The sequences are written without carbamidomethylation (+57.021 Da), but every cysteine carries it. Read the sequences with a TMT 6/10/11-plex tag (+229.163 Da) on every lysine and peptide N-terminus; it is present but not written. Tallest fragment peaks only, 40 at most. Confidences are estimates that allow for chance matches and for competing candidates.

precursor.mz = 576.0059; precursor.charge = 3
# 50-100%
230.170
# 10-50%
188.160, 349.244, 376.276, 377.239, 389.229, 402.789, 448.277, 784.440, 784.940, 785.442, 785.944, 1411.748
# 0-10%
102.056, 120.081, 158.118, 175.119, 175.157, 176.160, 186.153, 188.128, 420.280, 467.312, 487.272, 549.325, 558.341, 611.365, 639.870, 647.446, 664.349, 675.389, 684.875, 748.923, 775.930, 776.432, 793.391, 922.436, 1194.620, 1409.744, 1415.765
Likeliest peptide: FAESEEAKK (confidence 99%)
Modifications: only the fixed ones
Chemical formula: C69[13C]12H131N14[15N]3O23
Monoisotopic mass: 1724.9917 Da
Error: +2.4 ppm
Bonds covered: 6 of 8
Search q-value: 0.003
Residues the ladder does not order: E3-S4, A7-K8
Interpreted peaks: y1 +K (376.276), y3(2+) +AK (402.789), y4(2+) +E (467.312), y7(2+) +ESE (639.870), y8(2+) +A (675.389), b1 +F (377.239), b2 +A (448.277), b4 +ES (664.349), b5 +E (793.391), b6 +E (922.436), a1 (349.244), a2 (420.280), a3 (549.325), imm E (102.056), imm F (120.081), cleaved tag (230.170)

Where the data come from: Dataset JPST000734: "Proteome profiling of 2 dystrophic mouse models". The sample derives from Mus musculus. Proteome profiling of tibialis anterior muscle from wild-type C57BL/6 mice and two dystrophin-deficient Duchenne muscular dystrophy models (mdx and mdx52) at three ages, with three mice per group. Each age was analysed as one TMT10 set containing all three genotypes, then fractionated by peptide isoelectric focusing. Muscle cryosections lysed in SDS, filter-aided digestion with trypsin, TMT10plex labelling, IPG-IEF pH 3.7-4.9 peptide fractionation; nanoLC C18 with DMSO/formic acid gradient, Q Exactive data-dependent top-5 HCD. Recorded for this sample: strain: C57BL/6 background; material: tibialis anterior muscle; health: mixed: healthy and Duchenne muscular dystrophy models; time: 80 weeks of age; multiplexed genotypes: wild type, mdx, mdx52 (3 mice each); fraction: IEF fraction 72. Digestion was done with trypsin. Fragmentation: HCD; instrument: Q Exactive.